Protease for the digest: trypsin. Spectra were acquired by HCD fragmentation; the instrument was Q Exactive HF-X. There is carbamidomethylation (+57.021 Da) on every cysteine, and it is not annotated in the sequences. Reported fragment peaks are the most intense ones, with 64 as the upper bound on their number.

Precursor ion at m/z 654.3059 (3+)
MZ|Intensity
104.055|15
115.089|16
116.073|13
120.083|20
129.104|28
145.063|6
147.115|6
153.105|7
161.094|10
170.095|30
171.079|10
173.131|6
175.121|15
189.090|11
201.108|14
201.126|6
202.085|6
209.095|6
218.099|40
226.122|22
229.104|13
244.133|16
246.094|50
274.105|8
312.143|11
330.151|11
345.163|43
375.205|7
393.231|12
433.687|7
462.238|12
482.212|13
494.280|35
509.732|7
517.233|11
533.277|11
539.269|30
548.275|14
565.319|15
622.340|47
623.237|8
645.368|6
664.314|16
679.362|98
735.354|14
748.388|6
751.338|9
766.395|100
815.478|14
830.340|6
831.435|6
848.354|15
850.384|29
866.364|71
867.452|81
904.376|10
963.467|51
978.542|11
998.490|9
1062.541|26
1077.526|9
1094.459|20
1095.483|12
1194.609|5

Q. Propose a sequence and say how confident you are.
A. DKTGDFSDPMTSGGATFAR (near certain)

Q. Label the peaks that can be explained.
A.
104.055 → M immonium
120.083 → F immonium
145.063 → int(SG)
161.094 → int(TS-28)
171.079 → int(TS-18)
175.121 → y_1
189.090 → int(TS)
201.108 → int(PM-28)
202.085 → int(SGG)
226.122 → b_2-18
229.104 → int(PM)
244.133 → b_2
312.143 → int(PMT-18)
330.151 → int(PMT)
393.231 → y_3
433.687 → b_8^2
482.212 → b_9^2
494.280 → y_4
517.233 → b_5
539.269 → y_11-18^2
548.275 → y_11^2
565.319 → y_5
622.340 → y_6
679.362 → y_7
748.388 → y_8-18
751.338 → b_7
766.395 → y_8
848.354 → b_8-18
850.384 → y_17-18^2
866.364 → b_8
867.452 → y_9
998.490 → y_10
1077.526 → y_11-18
1094.459 → b_10
Probably mixed in: NMVLDAMASNNK/2 at m/z 654.32, with y_1 147.115, b_2 246.094, b_3 345.163, y_3 375.205, y_4 462.238, y_5 533.277, y_6 664.314, y_7 735.354, y_9 963.467, y_10 1062.541